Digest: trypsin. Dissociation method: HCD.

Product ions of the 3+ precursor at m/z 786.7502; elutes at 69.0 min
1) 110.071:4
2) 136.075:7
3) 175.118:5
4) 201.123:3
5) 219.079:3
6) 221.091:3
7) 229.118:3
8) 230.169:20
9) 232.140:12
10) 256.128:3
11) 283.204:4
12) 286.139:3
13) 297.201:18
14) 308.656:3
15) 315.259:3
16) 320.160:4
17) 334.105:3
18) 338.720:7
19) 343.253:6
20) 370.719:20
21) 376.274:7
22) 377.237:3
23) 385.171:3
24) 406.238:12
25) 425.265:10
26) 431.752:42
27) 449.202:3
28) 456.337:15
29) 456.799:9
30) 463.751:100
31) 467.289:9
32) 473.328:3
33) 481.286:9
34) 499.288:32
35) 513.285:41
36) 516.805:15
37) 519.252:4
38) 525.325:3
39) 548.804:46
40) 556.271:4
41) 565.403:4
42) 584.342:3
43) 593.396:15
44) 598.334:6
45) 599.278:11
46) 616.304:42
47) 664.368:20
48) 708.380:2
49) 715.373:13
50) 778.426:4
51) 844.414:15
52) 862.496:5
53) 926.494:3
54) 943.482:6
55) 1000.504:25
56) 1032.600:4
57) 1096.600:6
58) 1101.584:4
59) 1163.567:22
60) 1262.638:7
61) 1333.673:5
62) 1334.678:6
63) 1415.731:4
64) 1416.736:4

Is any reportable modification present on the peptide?
Yes, list a TMT 6/10/11-plex tag on the N-terminus and oxidation on M4.

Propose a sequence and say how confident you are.
- (tmt)-LLHM(ox)ADVAVYGVEVPGTEGR [99%]

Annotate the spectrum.
110.07 [imm H] | 136.08 [imm Y] | 175.12 [y1] | 201.12 [int. VE-CO] | 219.08 [int. M(ox)A] | 221.09 [int. YG] | 229.12 [int. VE] | 230.17 [intact tag] | 232.14 [y2] | 256.13 [int. PGT] | 286.14 [int. ADV] | 297.20 [b3++] | 308.66 [y6++] | 315.26 [a1] | 320.16 [int. VYG] | 334.11 [int. M(ox)AD] | 343.25 [b1] | 370.72 [b4++] | 385.17 [int. PGTE] | 406.24 [b5++] | 449.20 [int. YGVE] | 456.34 [b2] | 463.75 [b6++] | 513.29 [b7++] | 519.25 [y5] | 548.80 [b8++] | 565.40 [a3] | 593.40 [b3] | 598.33 [b9++] | 599.28 [y6-NH3] | 616.30 [y6] | 708.38 [b11++] | 715.37 [y7] | 844.41 [y8] | 862.50 [b6-CH4SO] | 926.49 [b6] | 943.48 [y9] | 1000.50 [y10] | 1032.60 [b8-CH4SO] | 1096.60 [b8] | 1163.57 [y11] | 1262.64 [y12] | 1333.67 [y13] | 1334.68 [y13 M+1]

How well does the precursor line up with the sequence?
theoretical_mz=786.7490; error=+1.5 ppm.

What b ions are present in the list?
b1, b2, b3, b4, b5, b6, b7, b8, b9 and b11.

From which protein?
Long-chain fatty acid transport protein 4 (Slc27a4, Q91VE0, Mus musculus), residues 528 to 547.

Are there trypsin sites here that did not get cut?
It has none.